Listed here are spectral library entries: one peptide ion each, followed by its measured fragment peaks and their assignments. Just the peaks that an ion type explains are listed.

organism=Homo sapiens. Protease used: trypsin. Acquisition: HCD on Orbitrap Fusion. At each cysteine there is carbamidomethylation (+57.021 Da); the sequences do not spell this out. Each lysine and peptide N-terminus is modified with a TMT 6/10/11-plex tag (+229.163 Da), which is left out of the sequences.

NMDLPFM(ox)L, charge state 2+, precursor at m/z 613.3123
120.081 / 0.027 "F immonium"
215.139 / 0.133 "y2-CH4SO"
217.133 / 0.081 "PF-CO internal"
230.170 / 0.028 "intact tag"
245.128 / 0.094 "PF internal"
261.126 / 0.029 "y2-H2O"
279.137 / 0.167 "y2"
295.111 / 0.020 "FM(ox) internal"
344.213 / 0.038 "b1"
392.163 / 0.115 "PFM(ox) internal"
426.205 / 0.025 "y3"
459.260 / 0.039 "y4-CH4SO"
475.253 / 0.041 "b2"
523.259 / 0.071 "y4"
581.313 / 0.062 "precursor-CH4SO^2"
590.280 / 0.855 "b3"
675.370 / 0.057 "a4"
703.364 / 1.000 "b4"
800.418 / 0.096 "b5"
919.492 / 0.109 "a6"
947.486 / 0.262 "b6"
Confidence: 99%

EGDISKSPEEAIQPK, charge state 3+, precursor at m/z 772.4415
230.170 / 0.367 "intact tag"
359.212 / 0.102 "b1"
376.276 / 0.134 "y1"
473.328 / 1.000 "y2"
531.261 / 0.389 "b3"
544.822 / 0.133 "b6^2"
583.376 / 0.067 "y3-H2O"
584.360 / 0.123 "y3-NH3"
588.337 / 0.273 "b7^2"
601.387 / 0.218 "y3"
644.346 / 0.063 "b4"
701.386 / 0.216 "b9^2"
714.473 / 0.120 "y4"
765.908 / 0.409 "b10^2"
766.771 / 0.320 "precursor-NH3^3"
785.509 / 0.154 "y5"
801.425 / 0.496 "b11^2"
836.489 / 0.085 "y11^2"
857.968 / 0.429 "b12^2"
893.031 / 0.264 "y12^2"
914.553 / 0.094 "y6"
921.997 / 0.483 "b13^2"
979.055 / 0.105 "y14^2"
1140.648 / 0.177 "y8"
1175.671 / 0.049 "b7"
1227.680 / 0.067 "y9"
Confidence: 99%

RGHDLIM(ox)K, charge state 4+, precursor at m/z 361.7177
110.071 / 0.053 "H immonium"
112.087 / 0.027 "R-NH3 immonium"
230.170 / 0.263 "intact tag"
232.464 / 0.075 "b4^3"
290.679 / 0.055 "b3^2"
339.679 / 0.069 "b4-NH3^2"
348.192 / 1.000 "b4^2"
376.275 / 0.218 "y1"
404.734 / 0.206 "b5^2"
459.313 / 0.215 "y2-CH4SO"
461.276 / 0.037 "b6^2"
523.311 / 0.068 "y2"
695.381 / 0.034 "b4"
808.461 / 0.022 "b5"
Confidence: 99%

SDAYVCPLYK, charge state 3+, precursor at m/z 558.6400
133.043 / 0.072 "C(cam) immonium"
136.076 / 0.083 "Y immonium"
230.170 / 0.139 "intact tag"
376.275 / 0.460 "y1"
503.266 / 0.070 "b3"
539.339 / 1.000 "y2"
666.329 / 0.195 "b4"
749.477 / 0.139 "y4"
765.398 / 0.127 "b5"
925.429 / 0.046 "b6"
Confidence: 99%

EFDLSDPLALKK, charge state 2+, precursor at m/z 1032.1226
230.170 / 0.858 "intact tag"
331.216 / 0.096 "a1"
359.212 / 0.150 "b1"
376.275 / 0.411 "y1"
564.399 / 0.376 "y6^2"
621.305 / 0.345 "b3"
721.972 / 0.109 "y9^2"
733.534 / 0.161 "y2"
846.618 / 0.100 "y3"
917.656 / 0.141 "y4"
936.450 / 0.920 "b6"
1023.117 / 0.114 "precursor-H2O^2"
1127.791 / 1.000 "y6"
1329.856 / 0.131 "y8"
1442.932 / 0.205 "y9"
Confidence: 99%

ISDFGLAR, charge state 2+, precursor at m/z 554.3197
120.081 / 0.136 "F immonium"
158.092 / 0.116 "y1-NH3"
175.119 / 0.496 "y1"
229.129 / 0.151 "y2-NH3"
230.170 / 0.469 "intact tag"
315.259 / 0.150 "a1"
343.254 / 0.167 "b1"
545.314 / 0.960 "b3"
563.330 / 1.000 "y5"
692.386 / 0.060 "b4"
749.404 / 0.556 "b5"
765.390 / 0.319 "y7"
834.494 / 0.132 "a6"
862.489 / 0.352 "b6"
933.526 / 0.198 "b7"
Confidence: 99%